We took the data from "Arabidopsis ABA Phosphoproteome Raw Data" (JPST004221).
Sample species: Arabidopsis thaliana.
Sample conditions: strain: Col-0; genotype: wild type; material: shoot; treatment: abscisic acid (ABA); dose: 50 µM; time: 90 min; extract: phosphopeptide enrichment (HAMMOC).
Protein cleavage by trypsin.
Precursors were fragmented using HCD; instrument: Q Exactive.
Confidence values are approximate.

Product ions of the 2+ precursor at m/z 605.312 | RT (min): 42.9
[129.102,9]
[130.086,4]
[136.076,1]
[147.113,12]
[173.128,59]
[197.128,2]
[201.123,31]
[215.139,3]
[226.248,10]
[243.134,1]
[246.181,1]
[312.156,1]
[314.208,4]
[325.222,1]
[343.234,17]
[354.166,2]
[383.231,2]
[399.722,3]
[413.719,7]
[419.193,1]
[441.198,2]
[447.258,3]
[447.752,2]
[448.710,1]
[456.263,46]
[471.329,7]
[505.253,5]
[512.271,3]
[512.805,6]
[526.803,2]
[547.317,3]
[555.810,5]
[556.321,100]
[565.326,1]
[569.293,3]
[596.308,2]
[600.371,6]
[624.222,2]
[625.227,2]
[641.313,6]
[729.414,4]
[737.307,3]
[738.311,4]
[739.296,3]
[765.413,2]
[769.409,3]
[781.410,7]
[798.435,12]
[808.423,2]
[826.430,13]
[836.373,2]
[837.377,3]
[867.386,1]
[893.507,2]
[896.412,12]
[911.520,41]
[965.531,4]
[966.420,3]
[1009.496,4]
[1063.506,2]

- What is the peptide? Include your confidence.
  SIIS[Phospho]EEKPVK [confident]

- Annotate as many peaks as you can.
  129.102: y1-H2O, 130.086: y1-NH3, 147.113: y1, 173.128: a2, 197.128: PV internal, 201.123: b2, 246.181: y2, 314.208: b3, 325.222: y3-H2O, 343.234: y3, 383.231: b4-H3PO4, 399.722: y7-H3PO4++, 448.710: y7++, 456.263: y8-H3PO4++, 471.329: y4, 505.253: y8++, 512.271: b5-H3PO4, 512.805: y9-H3PO4++, 556.321: prec-H3PO4++, 596.308: prec-H2O++, 600.371: y5, 641.313: b6-H3PO4, 729.414: y6, 739.296: b6, 769.409: b7-H3PO4, 798.435: y7-H3PO4, 867.386: b7, 896.412: y7, 911.520: y8-H3PO4, 965.531: b9-H3PO4, 1009.496: y8, 1063.506: b9